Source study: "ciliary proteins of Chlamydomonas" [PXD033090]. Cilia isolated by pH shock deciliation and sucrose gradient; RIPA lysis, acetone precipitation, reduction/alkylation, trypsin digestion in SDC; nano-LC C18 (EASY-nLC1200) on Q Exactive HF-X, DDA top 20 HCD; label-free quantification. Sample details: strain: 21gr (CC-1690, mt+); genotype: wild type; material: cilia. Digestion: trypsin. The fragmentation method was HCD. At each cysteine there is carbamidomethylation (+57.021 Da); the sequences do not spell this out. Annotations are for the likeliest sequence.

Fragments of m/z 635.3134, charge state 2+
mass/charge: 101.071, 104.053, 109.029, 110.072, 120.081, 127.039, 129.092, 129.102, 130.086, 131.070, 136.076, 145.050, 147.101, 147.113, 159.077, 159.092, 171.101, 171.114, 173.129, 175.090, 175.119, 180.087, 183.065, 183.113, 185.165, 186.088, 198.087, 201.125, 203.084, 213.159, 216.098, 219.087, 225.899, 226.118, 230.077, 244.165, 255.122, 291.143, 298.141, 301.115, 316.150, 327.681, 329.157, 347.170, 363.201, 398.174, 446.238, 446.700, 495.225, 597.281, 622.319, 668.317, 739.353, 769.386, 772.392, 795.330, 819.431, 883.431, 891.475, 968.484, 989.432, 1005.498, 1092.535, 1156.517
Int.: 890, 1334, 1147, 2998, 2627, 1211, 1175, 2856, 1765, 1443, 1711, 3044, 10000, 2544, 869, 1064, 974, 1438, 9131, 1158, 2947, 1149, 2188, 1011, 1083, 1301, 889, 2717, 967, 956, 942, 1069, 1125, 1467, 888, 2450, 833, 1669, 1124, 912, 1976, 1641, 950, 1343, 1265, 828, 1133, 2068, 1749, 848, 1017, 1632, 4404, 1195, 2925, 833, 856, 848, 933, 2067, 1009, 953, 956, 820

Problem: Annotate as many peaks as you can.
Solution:
147.113,y1 +K
622.319,y5
769.386,y6 +F
883.431,y7 +N
1156.517,y10 +SDA
201.125,b2 +LS
316.150,b3 +D
795.330,b7
129.102,y1-H2O
130.086,y1-NH3
819.431,y7-CH4SO
1005.498,y9-CH4SO
1092.535,y10-CH4SO
183.113,b2-H2O
298.141,b3-H2O
173.129,a2
301.115,int(DAN)
101.071,immonium Q
104.053,immonium M
120.081,immonium F

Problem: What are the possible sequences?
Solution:
- LSDANFM(ox)QSLK (very high)

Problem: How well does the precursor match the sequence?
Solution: Theory gives m/z 635.3108; the error is then +4.1 ppm.

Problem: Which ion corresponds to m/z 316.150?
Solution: The peak at m/z 316.150 is b3: the first 3 residues (LSD), charge 1+.

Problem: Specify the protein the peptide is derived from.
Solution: Dynein-1-beta heavy chain, flagellar inner arm I1 complex (DHC10, Q9MBF8), residues 3232 to 3242.

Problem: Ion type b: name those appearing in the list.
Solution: b2, b3 and b7.